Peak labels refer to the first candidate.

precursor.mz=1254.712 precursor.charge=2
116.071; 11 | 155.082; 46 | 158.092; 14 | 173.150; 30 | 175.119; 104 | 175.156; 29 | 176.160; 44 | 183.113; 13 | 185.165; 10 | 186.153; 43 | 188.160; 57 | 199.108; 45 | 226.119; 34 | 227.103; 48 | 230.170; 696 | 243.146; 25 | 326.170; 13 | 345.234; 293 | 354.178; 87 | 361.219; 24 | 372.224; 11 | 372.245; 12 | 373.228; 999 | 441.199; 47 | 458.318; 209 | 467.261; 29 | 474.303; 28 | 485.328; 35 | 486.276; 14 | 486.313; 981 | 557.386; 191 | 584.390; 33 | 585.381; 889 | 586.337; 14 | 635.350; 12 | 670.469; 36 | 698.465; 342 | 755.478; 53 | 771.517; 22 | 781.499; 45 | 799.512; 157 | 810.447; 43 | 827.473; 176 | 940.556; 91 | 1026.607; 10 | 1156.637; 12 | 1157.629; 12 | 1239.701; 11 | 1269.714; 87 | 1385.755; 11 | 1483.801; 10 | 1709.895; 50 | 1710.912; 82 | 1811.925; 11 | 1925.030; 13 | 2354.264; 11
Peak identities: y1 +R (175.119) | y3 +SV (361.219) | y4 +I (474.303) | y8 (827.473) | y9 +I (940.556) | y11 +SE (1156.637) | y12 +L (1269.714) | y14 +VD (1483.801) | y16 +PE (1709.895) | b1 +[TMT6plex]-E[Methyl] (373.228) | b2 +L (486.313) | b3 +V (585.381) | b4 +I (698.465) | b5 +T (799.512) | b9 (1239.701) | y1-NH3 (158.092) | y8-NH3 (810.447) | b5-H2O (781.499) | a1 (345.234) | a2 (458.318) | a3 (557.386) | a4 (670.469) | a5 (771.517) | int. PG (155.082) | int. TP (199.108) | int. PGA (226.119) | int. PE (227.103) | int. PEV (326.170) | int. PGAQ (354.178) | int. PEVD (441.199) | int. PGAQI (467.261) | cleaved tag (230.170) | y16 isotope (1710.912)
Candidates, best first: {"[TMT6plex]-E[Methyl]LVITPEVDLSEIPGAQISVR": "90%"}
PTMs: a TMT 6/10/11-plex tag on the N-terminus and methylation on E1; Formula: C109[13C]4H191N26[15N]O36; Monoisotopic mass: 2507.4050 Da; Share of listed intensity explained: 92%; Cleavages seen: 13 of 20; Protein match: Titin (Ttn, A2ASS6); Organism: Mus musculus; Neutral mass: 2507.409 Da; Residues the ladder does not order: P6-E7, V8-D9, S11-E12, P14-Q17, S19-V20

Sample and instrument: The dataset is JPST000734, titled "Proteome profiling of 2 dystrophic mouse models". Organism: Mus musculus. Digestion of the proteins employed trypsin. How were the spectra acquired? On Q Exactive, using HCD.